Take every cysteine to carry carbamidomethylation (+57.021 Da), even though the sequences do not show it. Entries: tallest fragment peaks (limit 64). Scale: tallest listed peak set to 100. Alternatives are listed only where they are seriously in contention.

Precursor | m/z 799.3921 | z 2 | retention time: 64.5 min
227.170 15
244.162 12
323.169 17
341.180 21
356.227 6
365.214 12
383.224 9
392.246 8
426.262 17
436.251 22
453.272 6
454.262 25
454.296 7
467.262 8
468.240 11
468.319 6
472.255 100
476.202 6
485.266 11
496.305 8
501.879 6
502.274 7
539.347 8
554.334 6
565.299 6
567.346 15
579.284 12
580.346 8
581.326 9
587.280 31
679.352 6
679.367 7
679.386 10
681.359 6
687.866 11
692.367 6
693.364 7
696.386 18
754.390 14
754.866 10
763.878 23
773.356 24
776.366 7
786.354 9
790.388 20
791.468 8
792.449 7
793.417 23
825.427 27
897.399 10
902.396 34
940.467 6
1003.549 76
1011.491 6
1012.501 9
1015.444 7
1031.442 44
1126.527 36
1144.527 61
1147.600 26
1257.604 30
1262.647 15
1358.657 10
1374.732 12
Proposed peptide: APATLLEEWDPMPK, very strong
Mods: none
Molecular formula: C73H112N16O22S
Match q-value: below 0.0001
Neutral mass: 1596.770 Da
What each peak is:
y2	244.162
b4-H2O	323.169
b4	341.180
int PATL	383.224
b5-H2O	436.251
b5	454.262
y4	472.255
int PATLL	496.305
a6	539.347
b6	567.346
y5	587.280
b7	696.386
y13-H2O++	754.866
y13++	763.878
y6	773.356
parent-H2O++	790.388
b8	825.427
y7	902.396
y8	1031.442
b10	1126.527
y9	1144.527
y10	1257.604
y11	1358.657

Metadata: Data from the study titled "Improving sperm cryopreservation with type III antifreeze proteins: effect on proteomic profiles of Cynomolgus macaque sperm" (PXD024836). Conditions of this sample: organism: Macaca fascicularis; material: sperm. The proteins underwent trypsin digestion. Instrument used: timsTOF Pro.